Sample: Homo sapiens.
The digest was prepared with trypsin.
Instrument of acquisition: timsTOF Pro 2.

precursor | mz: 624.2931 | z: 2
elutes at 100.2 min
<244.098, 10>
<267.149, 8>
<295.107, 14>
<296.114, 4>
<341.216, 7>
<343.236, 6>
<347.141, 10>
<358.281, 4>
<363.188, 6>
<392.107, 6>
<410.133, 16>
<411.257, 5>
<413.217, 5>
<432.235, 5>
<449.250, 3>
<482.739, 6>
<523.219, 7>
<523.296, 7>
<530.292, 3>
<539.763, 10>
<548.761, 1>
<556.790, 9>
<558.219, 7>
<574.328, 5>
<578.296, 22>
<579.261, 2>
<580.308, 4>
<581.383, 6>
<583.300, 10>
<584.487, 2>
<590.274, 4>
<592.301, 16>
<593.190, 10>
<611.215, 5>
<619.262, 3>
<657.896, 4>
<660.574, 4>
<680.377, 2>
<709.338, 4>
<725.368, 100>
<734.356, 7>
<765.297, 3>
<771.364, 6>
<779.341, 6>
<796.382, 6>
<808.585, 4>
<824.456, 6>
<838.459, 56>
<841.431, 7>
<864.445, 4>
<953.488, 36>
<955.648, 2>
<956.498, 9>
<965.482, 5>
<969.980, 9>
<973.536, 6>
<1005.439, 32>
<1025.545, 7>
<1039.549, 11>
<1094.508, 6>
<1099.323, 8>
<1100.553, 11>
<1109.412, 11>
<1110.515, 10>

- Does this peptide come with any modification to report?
  The answer is yes: oxidation on M1.

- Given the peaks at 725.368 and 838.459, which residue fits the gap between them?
  Taking the difference yields 113.091, in agreement with leucine or isoleucine (L/I), residue mass 113.084.

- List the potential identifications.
  M[Oxidation]FDLFQQFR
Estimated probability: 99%
Alternative assignments: -

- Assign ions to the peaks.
  b2 = 295.107, y5^2+ = 363.188, b3 = 410.133, y3-H2O = 432.235, b4 = 523.219, y4 = 578.296, y5 = 725.368, y6 = 838.459, y7 = 953.488, y8 = 1100.553

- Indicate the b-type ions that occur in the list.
  b2, b3 and b4.

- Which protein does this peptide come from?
  Serpin B3 (SERPINB3, P29508), residues 12 to 20; number of other genes with the same peptide: 1.